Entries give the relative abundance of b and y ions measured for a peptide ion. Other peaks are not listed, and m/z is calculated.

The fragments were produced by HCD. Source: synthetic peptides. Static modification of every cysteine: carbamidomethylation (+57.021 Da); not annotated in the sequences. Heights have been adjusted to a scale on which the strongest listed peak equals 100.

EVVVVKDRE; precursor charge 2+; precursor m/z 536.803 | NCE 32
229.118|53 <b2+>
304.162|13 <y2+>
323.680|7 <y5++>
328.187|29 <b3+>
373.214|16 <y6++>
419.188|12 <y3+>
422.748|45 <y7++>
427.255|9 <b4+>
463.277|4 <b8++>
472.282|10 <y8++>
547.283|50 <y4+>
646.352|100 <y5+>
745.420|77 <y6+>
844.489|65 <y7+>

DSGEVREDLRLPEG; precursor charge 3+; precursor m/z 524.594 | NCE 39
203.066|14 <b2+>
302.135|25 <y3+>
389.130|2 <b4+>
415.219|3 <y4+>
542.791|9 <y9++>
571.320|4 <y5+>
579.281|7 <b10++>
592.325|53 <y10++>
635.823|1 <b11++>
656.846|16 <y11++>
684.404|33 <y6+>
685.357|100 <y12++>
728.873|16 <y13++>
748.871|2 <b13++>
773.342|4 <b7+>
799.431|5 <y7+>
888.369|2 <b8+>
928.473|5 <y8+>

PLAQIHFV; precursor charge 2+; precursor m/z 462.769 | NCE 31
118.086|26 <y1+>
211.144|74 <b2+>
265.155|46 <y2+>
282.181|16 <b3+>
330.695|69 <b6++>
402.214|99 <y3+>
410.240|53 <b4+>
515.298|39 <y4+>
523.324|45 <b5+>
660.383|38 <b6+>
714.393|100 <y6+>
827.477|43 <y7+>

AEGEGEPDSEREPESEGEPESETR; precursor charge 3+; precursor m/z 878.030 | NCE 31
175.119|3 <y1+>
201.087|20 <b2+>
258.108|14 <b3+>
276.167|11 <y2+>
359.672|7 <y6++>
387.151|5 <b4+>
444.173|2 <b5+>
492.241|8 <y4+>
573.215|3 <b6+>
621.284|2 <y5+>
673.789|1 <y12++>
718.337|28 <y6+>
816.361|6 <y14++>
847.379|2 <y7+>
880.882|2 <y15++>
904.401|10 <y8+>
924.398|24 <y16++>
981.912|3 <y17++>
1030.438|100 <y18++>
1033.443|3 <y9+>
1094.959|5 <y19++>
1120.475|6 <y10+>
1123.470|27 <y20++>
1157.471|2 <b11+>
1187.991|3 <y21++>
1216.502|18 <y22++>
1286.513|2 <b12+>
1346.571|5 <y12+>
1475.613|1 <y13+>

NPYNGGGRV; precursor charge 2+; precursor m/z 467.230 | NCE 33
212.103|6 <b2+>
331.209|5 <y3+>
375.166|11 <b3+>
388.230|8 <y4+>
408.691|2 <b8++>
410.209|19 <y8++>
445.252|47 <y5+>
559.295|100 <y6+>
722.358|46 <y7+>
819.411|5 <y8+>

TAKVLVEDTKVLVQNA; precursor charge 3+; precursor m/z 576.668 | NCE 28
173.092|11 <b2+>
204.098|80 <y2+>
257.173|2 <b5++>
301.187|14 <b3+>
306.708|9 <b6++>
332.156|16 <y3+>
371.229|13 <b7++>
400.255|36 <b4+>
428.742|9 <b8++>
431.225|8 <y4+>
479.266|4 <b9++>
513.340|60 <b5+>
543.314|12 <b10++>
544.309|3 <y5+>
592.848|56 <b11++>
612.408|69 <b6+>
643.377|3 <y6+>
649.390|100 <b12++>
698.924|82 <b13++>
714.409|2 <y13++>
741.451|22 <b7+>
762.953|37 <b14++>
771.472|4 <y7+>
819.975|7 <b15++>
856.477|18 <b8+>
872.520|2 <y8+>
957.525|11 <b9+>
987.547|3 <y9+>
1085.620|5 <b10+>
1116.589|2 <y10+>
1184.688|6 <b11+>
1297.773|3 <b12+>
1396.841|1 <b13+>

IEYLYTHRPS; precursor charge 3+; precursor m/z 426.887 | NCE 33
106.050|3 <y1+>
203.103|20 <y2+>
243.134|21 <b2+>
248.635|14 <y4++>
299.159|18 <y5++>
359.204|22 <y3+>
380.690|29 <y6++>
406.197|13 <b3+>
437.233|21 <y7++>
496.263|51 <y4+>
518.764|12 <y8++>
583.285|6 <y9++>
597.310|83 <y5+>
760.374|100 <y6+>
873.458|32 <y7+>

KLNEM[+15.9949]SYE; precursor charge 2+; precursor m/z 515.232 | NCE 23
148.060|86 <y1+>
242.186|4 <b2+>
311.124|29 <y2+>
316.657|4 <b5++>
356.229|5 <b3+>
360.173|13 <b6++>
398.156|5 <y3+>
441.705|3 <b7++>
485.272|7 <b4+>
545.191|5 <y4+>
632.307|23 <b5+>
674.234|2 <y5+>
719.339|94 <b6+>
788.277|3 <y6+>
882.403|100 <b7+>

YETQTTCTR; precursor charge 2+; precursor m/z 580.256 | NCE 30
175.119|30 <y1+>
293.113|51 <b2+>
436.197|8 <y3+>
537.245|31 <y4+>
638.293|54 <y5+>
766.351|31 <y6+>
867.399|100 <y7+>
996.441|21 <y8+>

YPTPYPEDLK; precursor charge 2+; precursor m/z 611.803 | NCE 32
147.113|22 <y1+>
260.197|40 <y2+>
261.123|41 <b2+>
362.171|20 <b3+>
375.224|5 <y3+>
431.221|28 <y7++>
459.224|4 <b4+>
481.745|9 <y8++>
530.271|9 <y9++>
601.319|72 <y5+>
622.287|2 <b5+>
764.383|16 <y6+>
861.435|100 <y7+>
962.483|39 <y8+>
963.409|15 <b8+>
1059.536|8 <y9+>
1076.494|1 <b9+>

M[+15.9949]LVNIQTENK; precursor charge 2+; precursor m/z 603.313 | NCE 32
147.113|29 <y1+>
261.127|72 <b2+>
261.156|25 <y2+>
360.195|66 <b3+>
390.198|8 <y3+>
474.238|13 <b4+>
491.246|41 <y4+>
587.322|9 <b5+>
619.305|35 <y5+>
715.381|3 <b6+>
732.389|25 <y6+>
846.432|100 <y7+>
945.500|94 <y8+>
1058.584|13 <y9+>

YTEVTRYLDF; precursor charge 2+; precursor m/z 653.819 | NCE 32
166.086|61 <y1+>
265.118|30 <b2+>
281.113|21 <y2+>
375.693|4 <b6++>
394.161|11 <b3+>
750.378|16 <b6+>
814.409|55 <y6+>
913.478|73 <y7+>
1026.526|17 <b8+>
1042.520|100 <y8+>
1141.552|14 <b9+>
1143.568|37 <y9+>

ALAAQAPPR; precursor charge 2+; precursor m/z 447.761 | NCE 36
175.119|18 <y1+>
185.128|67 <b2+>
256.166|32 <b3+>
272.172|11 <y2+>
327.203|6 <b4+>
369.224|56 <y3+>
440.262|65 <y4+>
568.320|48 <y5+>
639.357|54 <y6+>
710.394|100 <y7+>

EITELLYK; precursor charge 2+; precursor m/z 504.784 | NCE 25
147.113|19 <y1+>
243.134|13 <b2+>
310.176|42 <y2+>
344.182|6 <b3+>
383.721|47 <y6++>
423.260|35 <y3+>
440.263|2 <y7++>
536.344|47 <y4+>
586.308|1 <b5+>
665.387|35 <y5+>
766.435|100 <y6+>
879.519|2 <y7+>